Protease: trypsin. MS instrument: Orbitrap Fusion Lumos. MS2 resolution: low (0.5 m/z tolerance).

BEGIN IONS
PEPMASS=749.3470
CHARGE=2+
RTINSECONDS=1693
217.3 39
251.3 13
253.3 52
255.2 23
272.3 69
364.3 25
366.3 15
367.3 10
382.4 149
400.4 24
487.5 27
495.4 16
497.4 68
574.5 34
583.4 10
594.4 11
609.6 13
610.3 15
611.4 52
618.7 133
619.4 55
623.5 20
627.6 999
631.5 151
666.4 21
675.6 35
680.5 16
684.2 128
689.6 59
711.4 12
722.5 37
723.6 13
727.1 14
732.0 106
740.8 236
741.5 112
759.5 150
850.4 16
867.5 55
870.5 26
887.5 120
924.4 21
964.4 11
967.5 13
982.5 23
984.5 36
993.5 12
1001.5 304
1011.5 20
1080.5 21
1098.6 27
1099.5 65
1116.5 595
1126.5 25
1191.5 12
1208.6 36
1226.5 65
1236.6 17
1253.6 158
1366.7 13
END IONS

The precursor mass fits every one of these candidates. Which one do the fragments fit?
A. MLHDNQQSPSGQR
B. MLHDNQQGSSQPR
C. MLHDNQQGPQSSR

MLHDNQQGSSQPR, candidate B. b and y ions with a match: 13 for A, 21 for B and 17 for C.

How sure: 0.99
What each peak is: 217.3 [a2+] | 255.2 [y2-NH3+] | 272.3 [y2+] | 364.3 [b3-H2O+] | 382.4 [b3+ or y3-H2O+] | 400.4 [y3+] | 487.5 [y4+] | 497.4 [b4+] | 574.5 [y5+] | 611.4 [b5+] | 627.6 [y11++] | 631.5 [y6+] | 684.2 [y12++] | 741.5 [y7-H2O+] | 759.5 [y7+] | 850.4 [b7-NH3+] | 867.5 [b7+] | 870.5 [y8-NH3+] | 887.5 [y8+] | 924.4 [b8+] | 984.5 [y9-NH3+] | 993.5 [b9-H2O+] | 1001.5 [y9+] | 1011.5 [b9+] | 1080.5 [b10-H2O+] | 1099.5 [y10-NH3+] | 1116.5 [y10+] | 1208.6 [b11-H2O+] | 1226.5 [b11+] | 1253.6 [y11+]